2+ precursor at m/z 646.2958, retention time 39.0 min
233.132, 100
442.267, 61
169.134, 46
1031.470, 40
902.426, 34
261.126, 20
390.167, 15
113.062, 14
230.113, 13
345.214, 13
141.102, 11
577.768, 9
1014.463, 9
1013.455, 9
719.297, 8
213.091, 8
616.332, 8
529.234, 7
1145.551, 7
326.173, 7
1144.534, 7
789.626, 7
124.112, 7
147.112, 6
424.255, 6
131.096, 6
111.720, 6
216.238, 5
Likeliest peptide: M[Oxidation]IEGNDSSPPTK (confidence 0.99)
Mods: oxidation on M1
Formula: C52H86N14O22S
Share of listed intensity explained: 68%
Bonds covered: 7 of 11
Protein: Uncharacterized protein (LOC112276039, A0A2K1IK79)
Measured neutral mass: 1290.577 Da
Order taken from the database: G4-D6, P10-T11
Peak annotations: {"y1": 147.112, "a2": 233.132, "b2": 261.126, "b3-CH4SO": 326.173, "y3": 345.214, "b3": 390.167, "y4-H2O": 424.255, "y4": 442.267, "y6": 616.332, "y9": 902.426, "y10-H2O": 1013.455, "y10-H2O 13C": 1014.463, "y10": 1031.470, "y11": 1144.534}

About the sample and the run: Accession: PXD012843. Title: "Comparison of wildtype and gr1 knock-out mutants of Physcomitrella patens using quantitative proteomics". Organism of origin: Physcomitrium patens. The sample: material: protonema; treatment: high light; time: 1 h; mixed genotypes: wild type background (plastid roGFP2 sensor line) and gr1 knockout. The peptides result from digestion with trypsin. Setup: Q Exactive, HCD.